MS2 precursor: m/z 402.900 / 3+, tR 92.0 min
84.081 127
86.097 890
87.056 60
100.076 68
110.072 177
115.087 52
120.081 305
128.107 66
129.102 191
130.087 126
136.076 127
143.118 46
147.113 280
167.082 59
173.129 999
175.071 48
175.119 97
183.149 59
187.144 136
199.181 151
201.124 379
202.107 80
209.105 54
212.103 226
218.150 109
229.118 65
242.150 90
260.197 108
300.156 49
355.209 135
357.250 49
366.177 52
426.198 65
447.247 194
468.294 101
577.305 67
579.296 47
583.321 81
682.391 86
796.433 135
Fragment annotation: 147.11 -> y1+; 218.15 -> y2+; 355.21 -> y3+; 468.29 -> y4+; 583.32 -> y5+; 682.39 -> y6+; 796.43 -> y7+; 447.25 -> y8++; 201.12 -> b2+; 129.10 -> y1-H2O+; 130.09 -> y1-NH3+; 173.13 -> a2+; 209.11 -> int HA; 212.10 -> int PN; 229.12 -> int DI; 366.18 -> int DIH; 426.20 -> int PNVD; 84.08 -> immonium K-NH3; 86.10 -> immonium L/I; 87.06 -> immonium N; 110.07 -> immonium H
Proposed sequence: SILPNVDIHAK
Assignment confidence: very high, 99%
Matched intensity: 73%; Bond coverage: 9 of 10; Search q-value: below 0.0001; Protein match: MICOS complex subunit MIC60-1 (immt-1, Q22505); Location: 312-322; Species: Caenorhabditis elegans; Precursor neutral mass: 1205.678 Da; Stretches of unproven order: S1-I2

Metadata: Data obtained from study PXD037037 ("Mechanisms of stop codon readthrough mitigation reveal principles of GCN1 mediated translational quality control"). Species in the dataset: Caenorhabditis elegans and Homo sapiens. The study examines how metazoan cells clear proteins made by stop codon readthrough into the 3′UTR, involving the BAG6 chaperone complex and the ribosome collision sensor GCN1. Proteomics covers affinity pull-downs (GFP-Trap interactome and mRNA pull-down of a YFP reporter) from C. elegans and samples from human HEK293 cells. enzyme=trypsin. Run on Q Exactive HF, fragmented with HCD.